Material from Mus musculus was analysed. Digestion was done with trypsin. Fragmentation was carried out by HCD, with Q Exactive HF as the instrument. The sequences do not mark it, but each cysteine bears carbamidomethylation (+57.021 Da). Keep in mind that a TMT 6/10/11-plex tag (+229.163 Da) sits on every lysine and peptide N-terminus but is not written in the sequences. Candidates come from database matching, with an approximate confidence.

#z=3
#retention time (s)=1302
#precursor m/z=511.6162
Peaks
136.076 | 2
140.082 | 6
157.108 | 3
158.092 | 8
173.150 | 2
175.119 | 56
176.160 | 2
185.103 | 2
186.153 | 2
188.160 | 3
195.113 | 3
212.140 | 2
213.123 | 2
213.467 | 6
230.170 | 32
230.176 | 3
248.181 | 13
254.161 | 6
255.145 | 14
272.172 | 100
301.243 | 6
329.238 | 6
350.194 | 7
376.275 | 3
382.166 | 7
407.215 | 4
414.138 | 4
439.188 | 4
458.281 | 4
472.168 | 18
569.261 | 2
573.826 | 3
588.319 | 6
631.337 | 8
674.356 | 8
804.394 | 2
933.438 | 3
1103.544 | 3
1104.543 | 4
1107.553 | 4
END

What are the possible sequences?
VETDKDDPR (confident)

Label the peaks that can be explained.
  272.17 y(2)+
  175.12 y(1)+
  230.17 cleaved tag
  255.15 y(2)-NH3+
  631.34 b(7)++
  158.09 y(1)-NH3+
  674.36 b(4)+
  254.16 y(2)-H2O+
  301.24 a(1)+
  329.24 b(1)+
  588.32 int. DKD
  458.28 b(2)+
  157.11 y(1)-H2O+
  573.83 b(6)++